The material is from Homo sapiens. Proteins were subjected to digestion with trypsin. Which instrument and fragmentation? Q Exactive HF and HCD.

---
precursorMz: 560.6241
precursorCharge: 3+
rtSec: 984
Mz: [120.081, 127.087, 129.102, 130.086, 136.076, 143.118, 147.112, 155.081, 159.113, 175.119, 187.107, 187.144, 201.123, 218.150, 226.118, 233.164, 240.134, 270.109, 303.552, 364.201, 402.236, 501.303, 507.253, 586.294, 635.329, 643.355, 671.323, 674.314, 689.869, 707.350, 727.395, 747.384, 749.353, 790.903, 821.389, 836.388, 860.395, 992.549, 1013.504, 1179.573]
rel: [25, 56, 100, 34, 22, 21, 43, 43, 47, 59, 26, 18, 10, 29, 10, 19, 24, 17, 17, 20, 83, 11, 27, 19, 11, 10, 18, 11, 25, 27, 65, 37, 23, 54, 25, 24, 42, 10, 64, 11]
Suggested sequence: VSDGSLEKHPEVPSAK (confidence 0.99)
Modified residues: none
Mass error: -1.3 ppm
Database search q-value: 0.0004
Protein match: Versican core protein (VCAN, P13611)
Protein positions: 2460-2475
Order not shown by the fragments: G4-E7, K8-H9, P10-E11, P13-S14
Marked peaks: y1-H2O (129.102); y1-NH3 (130.086); y1 (147.112); a2 (159.113); b2 (187.107); y2-NH3 (201.123); y2 (218.150); y7++ (364.201); y4 (402.236); y5 (501.303); y13++ (689.869); y7 (727.395); y14++ (747.384); y15++ (790.903); y9 (992.549); b11 (1179.573)